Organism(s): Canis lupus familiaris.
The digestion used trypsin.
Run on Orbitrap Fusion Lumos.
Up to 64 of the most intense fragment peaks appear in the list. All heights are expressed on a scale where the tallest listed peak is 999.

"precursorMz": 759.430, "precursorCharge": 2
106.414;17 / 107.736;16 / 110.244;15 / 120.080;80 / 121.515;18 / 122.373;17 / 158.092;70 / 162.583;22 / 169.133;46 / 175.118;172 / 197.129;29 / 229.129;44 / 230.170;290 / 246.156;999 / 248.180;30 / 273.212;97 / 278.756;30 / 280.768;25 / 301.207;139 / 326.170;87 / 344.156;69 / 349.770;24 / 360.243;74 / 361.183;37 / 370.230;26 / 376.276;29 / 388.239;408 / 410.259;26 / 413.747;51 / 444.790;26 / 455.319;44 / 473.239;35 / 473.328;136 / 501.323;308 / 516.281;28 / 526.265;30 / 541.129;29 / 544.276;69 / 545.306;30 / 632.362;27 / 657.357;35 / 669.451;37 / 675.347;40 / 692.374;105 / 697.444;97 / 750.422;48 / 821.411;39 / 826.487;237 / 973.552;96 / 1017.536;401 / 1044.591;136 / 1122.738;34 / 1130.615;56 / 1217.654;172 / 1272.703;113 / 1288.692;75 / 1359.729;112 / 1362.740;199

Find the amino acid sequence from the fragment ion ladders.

At charge 2+, a precursor m/z of 759.430 gives a neutral mass of 1516.845 Da.

y ladder as read from the C-terminus, with water plus a proton (19.018) as the base:
y1 175.118: +156.100 = R
y2 246.156: +71.038 = A
y3 361.183: +115.027 = D
y5 545.306: +184.123 = a gap, perhaps A + L/I
y6 692.374: +147.068 = F
y7 821.411: +129.037 = E
y9 1017.536: +196.125 = a gap, perhaps P + V
y10 1130.615: +113.079 = L/I
y11 1217.654: +87.039 = S
Step from the last y ion to MH+: 300.20 = A with the terminal +229.16

b series, read from the N-terminus, starting from a proton (1.007):
b1 301.207: +300.200 = A with the terminal +229.16
b2 388.239: +87.032 = S
b3 501.323: +113.084 = L/I
b5 697.444: +196.121 = a gap, perhaps P + V
b6 826.487: +129.043 = E
b7 973.552: +147.065 = F
b8 1044.591: +71.039 = A
b10 1272.703: +228.112 = a gap, perhaps D + L/I, or E + V, or M + P
From the final b ion to the whole peptide (MH+ minus water): 227.14 = a gap, perhaps A + R, or L/I + N, or Q + V

Given the precursor mass, the b ion at 1044.591 and the y ion at 361.183 break bonds that are 113.09 apart: L/I

From these steps alone: [TMT6plex]-ASL[196.121]EFALDAR. Mass does not tell L from I, so L stands for either.

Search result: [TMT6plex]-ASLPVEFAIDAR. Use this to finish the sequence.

The gap of 196.121 is PV, calculated 196.121.
The whole peptide comes to 1516.845 Da, against 1516.845 measured.

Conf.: 99%
Explained peaks: {"246.156": "y2+", "388.239": "b2+", "1017.536": "y9+", "501.323": "b3+", "230.170": "cleaved tag", "826.487": "b6+", "175.118": "y1+", "1217.654": "y11+", "301.207": "b1+", "1044.591": "b8+", "473.328": "a3+", "1272.703": "b10+", "692.374": "y6+", "697.444": "b5+", "273.212": "a1+", "973.552": "b7+", "326.170": "internal PVE", "120.080": "imm(F)", "360.243": "a2+", "158.092": "y1-NH3+", "344.156": "y3-NH3+", "544.276": "internal PVEFA", "1130.615": "y10+", "750.422": "precursor-H2O++", "169.133": "internal PV-CO", "229.129": "y2-NH3+", "675.347": "y6-NH3+", "821.411": "y7+", "669.451": "a5+", "361.183": "y3+", "657.357": "internal PVEFAI", "473.239": "internal PVEF", "545.306": "y5+", "197.129": "internal PV", "370.230": "b2-H2O+"}